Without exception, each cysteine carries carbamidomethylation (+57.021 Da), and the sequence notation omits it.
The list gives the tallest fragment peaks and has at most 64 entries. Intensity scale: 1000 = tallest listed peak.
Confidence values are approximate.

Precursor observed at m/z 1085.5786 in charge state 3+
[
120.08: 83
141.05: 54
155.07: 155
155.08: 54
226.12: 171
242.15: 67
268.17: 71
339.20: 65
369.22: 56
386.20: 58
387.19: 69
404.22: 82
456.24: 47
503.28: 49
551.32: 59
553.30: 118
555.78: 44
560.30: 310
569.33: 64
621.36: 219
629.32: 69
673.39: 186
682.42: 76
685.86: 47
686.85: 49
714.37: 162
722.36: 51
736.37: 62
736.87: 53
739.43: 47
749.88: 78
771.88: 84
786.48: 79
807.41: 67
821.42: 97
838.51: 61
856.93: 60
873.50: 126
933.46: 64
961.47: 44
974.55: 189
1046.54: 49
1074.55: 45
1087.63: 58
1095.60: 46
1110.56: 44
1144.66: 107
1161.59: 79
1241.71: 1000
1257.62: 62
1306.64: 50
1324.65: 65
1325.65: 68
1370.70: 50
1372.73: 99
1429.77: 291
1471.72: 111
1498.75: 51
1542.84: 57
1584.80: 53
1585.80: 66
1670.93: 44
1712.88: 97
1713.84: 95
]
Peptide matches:
1) VDPQLVDGHLSYFLGAIGMPGLTSLIGVQEK [99%]
Formula: C148H236N36O44S
Intensity explained: 71%
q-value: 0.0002
Neutral mass: 3253.714 Da
Residues whose order the peaks leave open: V1-L5, V6-H9, G18-M19, Q29-K31
Ions assigned: 120.08 is imm(F), 155.08 is internal-PG, 226.12 is internal-PQ, 242.15 is internal-QL, 268.17 is internal-PGL, 339.20 is internal-PQL, 369.22 is internal-PGLT, 386.20 is y3-18, 387.19 is y3-17, 404.22 is y3, 456.24 is internal-QLVD, 503.28 is y4, 553.30 is b5, 560.30 is y5, 569.33 is internal-PGLTSL, 621.36 is y12^2, 673.39 is y6, 786.48 is y7, 821.42 is b15^2, 856.93 is b16^2, 873.50 is y8, 961.47 is b9, 974.55 is y9, 1074.55 is b10, 1087.63 is y10, 1144.66 is y11, 1161.59 is b11, 1241.71 is y12, 1306.64 is b12-18, 1324.65 is b12, 1325.65 is b12 M+1, 1429.77 is y14, 1471.72 is b13, 1584.80 is b14, 1585.80 is b14 M+1, 1670.93 is y17, 1712.88 is b16

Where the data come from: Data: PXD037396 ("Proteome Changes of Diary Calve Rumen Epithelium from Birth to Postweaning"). The sample was obtained from Bos taurus. Sample details: strain: Holstein; material: rumen epithelium. Protein cleavage by trypsin. Setup: Q Exactive HF, HCD.